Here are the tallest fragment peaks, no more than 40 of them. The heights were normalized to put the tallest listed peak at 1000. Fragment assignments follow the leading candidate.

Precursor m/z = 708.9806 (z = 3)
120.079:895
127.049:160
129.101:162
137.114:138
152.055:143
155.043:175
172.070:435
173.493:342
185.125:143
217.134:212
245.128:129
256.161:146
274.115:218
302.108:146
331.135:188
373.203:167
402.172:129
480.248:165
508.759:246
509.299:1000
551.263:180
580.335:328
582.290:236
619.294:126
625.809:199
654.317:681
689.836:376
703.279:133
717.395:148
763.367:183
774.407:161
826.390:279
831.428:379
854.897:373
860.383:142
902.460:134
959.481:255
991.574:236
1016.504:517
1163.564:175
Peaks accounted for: y1 +R(+10) 185.13 | y2 +A 256.16 | y5 +PGV 509.30 | y6 +A 580.34 | y7 +H 717.40 | y8 +G 774.41 | y9 +G 831.43 | y10 +A 902.46 | y11 +G 959.48 | y11^2+ 480.25 | y12 +G 1016.50 | y12^2+ 508.76 | y13 +F 1163.56 | y13^2+ 582.29 | y14^2+ +S 625.81 | y15^2+ +G 654.32 | y16^2+ +A 689.84 | y17^2+ +F 763.37 | b2 +GN 172.07 | y19-H3PO4^2+ 826.39 | y20-H3PO4^2+ 854.90 | b2-NH3 155.04 | b3-NH3 302.11 | precursor-NH3^3+ 703.28 | F immonium 120.08
Best hit: GNFGGS(ph)FAGSFGGAGGHAPGVAR(+10), probability 99%
Modifications: phosphorylation on S6 and a heavy SILAC label on R23
Chemical formula: C83[13C]6H128N25[15N]4O30P
Explained intensity: 75%
Source protein: Heterogeneous nuclear ribonucleoprotein M (HNRNPM, P52272)
Location: 628-650
Order taken from the database: G1-N2, F3-S6, P19-V21

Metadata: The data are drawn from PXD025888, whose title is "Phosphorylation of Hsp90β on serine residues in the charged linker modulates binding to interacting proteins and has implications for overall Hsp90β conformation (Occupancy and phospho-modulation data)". Material from Homo sapiens was analysed. MS instrument: Orbitrap Fusion.